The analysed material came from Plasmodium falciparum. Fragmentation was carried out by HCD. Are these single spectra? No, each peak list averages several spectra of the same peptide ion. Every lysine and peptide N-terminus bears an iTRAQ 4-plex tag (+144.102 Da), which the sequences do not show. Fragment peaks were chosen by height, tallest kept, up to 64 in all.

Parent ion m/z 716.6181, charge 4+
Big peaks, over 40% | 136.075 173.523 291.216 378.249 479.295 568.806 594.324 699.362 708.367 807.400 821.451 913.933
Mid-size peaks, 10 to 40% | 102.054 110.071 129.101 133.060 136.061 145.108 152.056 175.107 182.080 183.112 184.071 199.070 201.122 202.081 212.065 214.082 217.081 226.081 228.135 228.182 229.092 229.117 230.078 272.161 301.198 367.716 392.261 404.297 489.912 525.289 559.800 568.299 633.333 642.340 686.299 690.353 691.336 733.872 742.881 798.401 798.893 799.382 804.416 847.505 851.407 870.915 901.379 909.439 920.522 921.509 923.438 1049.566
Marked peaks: y1 +K (291.22); y2 +S (378.25); y3 +T (479.30); y4 +D (594.32); y5 +N (708.37); y6 +L (821.45); y7 +V (920.52); y13++ (733.87); b3++ +KMW (367.72); b4 +I (847.51); b6 +SD (1049.57); b6++ (525.29); b7++ +S (568.81); b8++ +F (642.34); b9++ +N (699.36); b10++ +S (742.88); b11++ +E (807.40); y5-NH3 (691.34); y6-NH3 (804.42); b7-H2O++ (559.80); b8-H2O++ (633.33); b11-H2O++ (798.40); b11-NH3++ (798.89); b13-NH3++ (870.92); b14-H2O++ (913.93); internal IS-H2O (183.11); internal NS-H2O (184.07); internal SE-H2O (199.07); internal IS (201.12); internal NS (202.08); internal SE (217.08); internal LN (228.14); internal ND (230.08); imm E (102.05); cleaved tag (145.11); b11-NH3++ isotope (799.38)
Peptide call: KMWISDSFNSESGSVVLNDTSK [almost certain]
Modifications: only the fixed ones
Elemental formula: C116[13C]9H199N30[15N]3O41S
Explained intensity: 67%
Cleavages seen: 15 of 21
Residues the ladder does not order: K1-W3, S5-D6, S12-V15